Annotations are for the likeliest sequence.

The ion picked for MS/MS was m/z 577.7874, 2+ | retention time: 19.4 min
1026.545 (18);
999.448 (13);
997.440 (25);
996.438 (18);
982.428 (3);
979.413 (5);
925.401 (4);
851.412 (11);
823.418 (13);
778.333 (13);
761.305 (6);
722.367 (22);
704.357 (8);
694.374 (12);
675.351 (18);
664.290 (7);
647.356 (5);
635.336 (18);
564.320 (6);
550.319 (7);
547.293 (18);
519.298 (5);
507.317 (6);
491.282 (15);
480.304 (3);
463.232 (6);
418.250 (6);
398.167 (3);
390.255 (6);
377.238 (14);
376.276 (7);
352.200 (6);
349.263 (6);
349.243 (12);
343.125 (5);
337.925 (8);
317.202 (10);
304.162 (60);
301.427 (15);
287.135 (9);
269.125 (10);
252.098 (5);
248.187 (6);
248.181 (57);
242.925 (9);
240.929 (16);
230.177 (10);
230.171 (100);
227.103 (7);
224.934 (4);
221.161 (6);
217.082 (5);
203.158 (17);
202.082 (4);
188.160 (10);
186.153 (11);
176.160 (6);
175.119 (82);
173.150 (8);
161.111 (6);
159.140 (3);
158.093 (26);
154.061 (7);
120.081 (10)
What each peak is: 175.119 is y1 +R, 304.162 is y2 +E, 664.290 is y6, 778.333 is y7 +N, 377.238 is b1 +(+229.16)-F, 491.282 is b2 +N, 635.336 is b4 +SG, 722.367 is b5 +S, 851.412 is b6 +E, 158.093 is y1-NH3, 287.135 is y2-NH3, 761.305 is y7-NH3, 704.357 is b5-H2O, 349.243 is a1, 550.319 is a3, 694.374 is a5, 823.418 is a6, 120.081 is immonium F, 230.171 is whole tag
Likeliest peptide: (+229.16)-FNSGSEER
Estimated confidence: 0.99
PTMs: a TMT 6/10/11-plex tag on the N-terminus
Elemental formula: C45[13C]4H76N13[15N]O18
Precursor error: +3.1 ppm
Cleavages seen: 6 of 7
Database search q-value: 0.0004
Protein: Transient receptor potential cation channel subfamily M member 7 (Trpm7, Q923J1)
Organism: Mus musculus
Order not fixed by the main ion series: S3-G4

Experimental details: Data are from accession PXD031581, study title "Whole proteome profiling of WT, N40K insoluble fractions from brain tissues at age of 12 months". The sample comes from Mus musculus. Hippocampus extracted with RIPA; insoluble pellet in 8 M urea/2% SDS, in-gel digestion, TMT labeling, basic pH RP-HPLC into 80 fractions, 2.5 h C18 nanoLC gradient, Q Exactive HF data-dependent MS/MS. The digesting enzyme was trypsin. The measurements used Q Exactive HF as the mass spectrometer and HCD for fragmentation.